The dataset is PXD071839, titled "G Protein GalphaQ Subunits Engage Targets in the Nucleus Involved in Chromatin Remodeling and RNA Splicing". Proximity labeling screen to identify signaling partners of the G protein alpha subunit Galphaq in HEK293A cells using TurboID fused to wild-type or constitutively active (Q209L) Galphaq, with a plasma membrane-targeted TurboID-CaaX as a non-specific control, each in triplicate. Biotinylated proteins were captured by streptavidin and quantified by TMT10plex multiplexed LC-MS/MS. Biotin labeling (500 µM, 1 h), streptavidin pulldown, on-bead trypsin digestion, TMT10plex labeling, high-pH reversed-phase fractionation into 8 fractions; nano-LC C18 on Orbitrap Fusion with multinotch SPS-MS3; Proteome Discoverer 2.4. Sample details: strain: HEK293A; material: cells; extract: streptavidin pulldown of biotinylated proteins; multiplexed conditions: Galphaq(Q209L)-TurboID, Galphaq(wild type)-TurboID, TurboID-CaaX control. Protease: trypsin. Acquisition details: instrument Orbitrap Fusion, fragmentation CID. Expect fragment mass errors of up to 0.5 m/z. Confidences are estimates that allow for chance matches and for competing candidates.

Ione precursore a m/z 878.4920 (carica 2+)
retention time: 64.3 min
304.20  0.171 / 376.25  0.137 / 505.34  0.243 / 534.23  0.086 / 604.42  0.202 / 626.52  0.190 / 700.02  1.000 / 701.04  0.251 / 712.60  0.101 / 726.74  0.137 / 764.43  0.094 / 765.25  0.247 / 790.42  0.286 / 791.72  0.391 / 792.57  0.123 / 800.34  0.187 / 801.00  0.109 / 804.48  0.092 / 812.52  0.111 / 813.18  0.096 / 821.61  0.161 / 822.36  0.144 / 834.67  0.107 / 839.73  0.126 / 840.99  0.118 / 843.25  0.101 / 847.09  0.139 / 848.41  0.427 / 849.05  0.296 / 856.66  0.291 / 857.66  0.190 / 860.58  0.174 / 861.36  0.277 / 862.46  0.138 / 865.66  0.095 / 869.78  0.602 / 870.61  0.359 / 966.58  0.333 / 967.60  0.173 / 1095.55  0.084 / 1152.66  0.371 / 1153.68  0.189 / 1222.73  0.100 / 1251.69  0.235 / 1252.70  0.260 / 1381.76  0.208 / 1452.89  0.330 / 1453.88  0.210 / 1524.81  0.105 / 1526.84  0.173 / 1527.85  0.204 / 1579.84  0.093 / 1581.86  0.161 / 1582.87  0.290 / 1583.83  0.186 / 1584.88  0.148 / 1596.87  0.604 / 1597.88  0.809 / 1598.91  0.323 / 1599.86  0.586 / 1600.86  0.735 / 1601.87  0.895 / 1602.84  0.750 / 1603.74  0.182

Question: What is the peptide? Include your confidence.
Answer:
* (tmtpro)-AEVGEK(tmtpro)TEER (0.99)

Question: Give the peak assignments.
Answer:
| m/z | ion |
|---|---|
| 304.20 | y2+ |
| 376.25 | b1+ |
| 505.34 | b2+ |
| 534.23 | y4+ |
| 604.42 | b3+ |
| 626.52 | y8++ |
| 790.42 | b5+ |
| 791.72 | b9++ |
| 869.78 | p-H2O++ |
| 966.58 | y5+ |
| 967.60 | y5+ isotope |
| 1095.55 | y6+ |
| 1152.66 | y7+ |
| 1153.68 | y7+ isotope |
| 1222.73 | b6+ |
| 1251.69 | y8+ |
| 1452.89 | b8+ |
| 1453.88 | b8+ isotope |
| 1581.86 | b9+ |

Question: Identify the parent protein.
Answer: Lamina-associated polypeptide 2, isoforms beta/gamma (TMPO, P42167), residues 329 to 338.

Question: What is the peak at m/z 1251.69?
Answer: At m/z 1251.69: y8+, corresponding to the last 8 residues (VGEKTEER), charge 1+.

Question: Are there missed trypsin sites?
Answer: The count is 1, after K6.

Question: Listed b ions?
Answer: b1, b2, b3, b5, b6, b8 and b9.